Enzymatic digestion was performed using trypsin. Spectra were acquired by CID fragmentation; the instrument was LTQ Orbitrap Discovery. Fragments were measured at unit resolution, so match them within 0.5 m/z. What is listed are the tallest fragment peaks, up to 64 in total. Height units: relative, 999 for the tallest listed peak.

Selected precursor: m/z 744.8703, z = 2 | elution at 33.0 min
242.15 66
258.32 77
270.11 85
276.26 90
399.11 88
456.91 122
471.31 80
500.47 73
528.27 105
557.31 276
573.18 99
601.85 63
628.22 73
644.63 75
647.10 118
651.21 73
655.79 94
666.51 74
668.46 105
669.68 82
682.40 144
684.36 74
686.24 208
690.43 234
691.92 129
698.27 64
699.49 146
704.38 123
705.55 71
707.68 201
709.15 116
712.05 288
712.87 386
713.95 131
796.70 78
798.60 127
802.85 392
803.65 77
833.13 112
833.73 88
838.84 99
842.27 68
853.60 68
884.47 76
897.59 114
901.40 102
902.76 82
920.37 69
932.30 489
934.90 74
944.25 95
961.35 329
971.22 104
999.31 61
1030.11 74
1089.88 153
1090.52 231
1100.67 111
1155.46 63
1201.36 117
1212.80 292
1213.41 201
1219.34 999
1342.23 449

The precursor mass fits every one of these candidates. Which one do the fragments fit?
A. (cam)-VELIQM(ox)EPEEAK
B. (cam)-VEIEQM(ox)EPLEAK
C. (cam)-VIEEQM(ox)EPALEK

C = (cam)-VIEEQM(ox)EPALEK.

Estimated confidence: fairly high, 85%
Peak labels:
- 276.26: y2 +EK
- 557.31: y5 +PAL
- 686.24: y6 +E
- 833.13: y7 +M(ox)
- 961.35: y8 +Q
- 1090.52: y9 +E
- 1219.34: y10 +E
- 270.11: b2 +(cam)-VI
- 399.11: b3 +E
- 528.27: b4 +E
- 932.30: b7 +QM(ox)E
- 1213.41: b10 +PAL
- 1342.23: b11 +E
- 944.25: y8-17
- 1201.36: y10-18
- 242.15: a2
- 628.22: a5